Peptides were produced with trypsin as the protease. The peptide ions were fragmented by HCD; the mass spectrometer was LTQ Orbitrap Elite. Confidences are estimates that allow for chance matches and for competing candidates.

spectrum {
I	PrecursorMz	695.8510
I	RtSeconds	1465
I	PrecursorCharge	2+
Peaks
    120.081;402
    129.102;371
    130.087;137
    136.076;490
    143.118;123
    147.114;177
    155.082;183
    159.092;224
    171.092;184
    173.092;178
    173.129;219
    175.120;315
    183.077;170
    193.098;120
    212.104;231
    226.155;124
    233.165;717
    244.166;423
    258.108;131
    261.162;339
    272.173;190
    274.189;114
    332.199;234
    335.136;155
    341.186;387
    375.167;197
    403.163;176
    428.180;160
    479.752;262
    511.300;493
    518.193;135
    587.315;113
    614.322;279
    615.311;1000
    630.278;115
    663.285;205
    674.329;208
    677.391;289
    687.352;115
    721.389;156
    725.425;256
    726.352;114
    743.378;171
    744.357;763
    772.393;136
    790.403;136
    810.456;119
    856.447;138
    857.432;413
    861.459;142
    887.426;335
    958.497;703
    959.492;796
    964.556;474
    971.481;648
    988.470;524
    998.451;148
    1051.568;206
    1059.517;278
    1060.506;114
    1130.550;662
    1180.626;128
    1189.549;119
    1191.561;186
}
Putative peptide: FIAATN[+0.9840]ANDTVPR
Estimated probability: 95%
Lower-ranked matches: none found
PTMs: deamidation on N6; Calculated monoisotopic mass: 1389.6888 Da; Error: -1.0 ppm; Matched intensity: 24%; Observed mass: 1389.687 Da; Order taken from the database: F1-I2, A7-N8, D9-V11
Peak annotations: 233.165 is a2, 1130.550 is y11, 988.470 is y9, 120.081 is Imm-F, 261.162 is b2, 887.426 is y8, 175.120 is y1, 1059.517 is y10, 332.199 is b3, 272.173 is y2, 772.393 is y7, 687.352 is precursor-NH3^2+, 587.315 is y5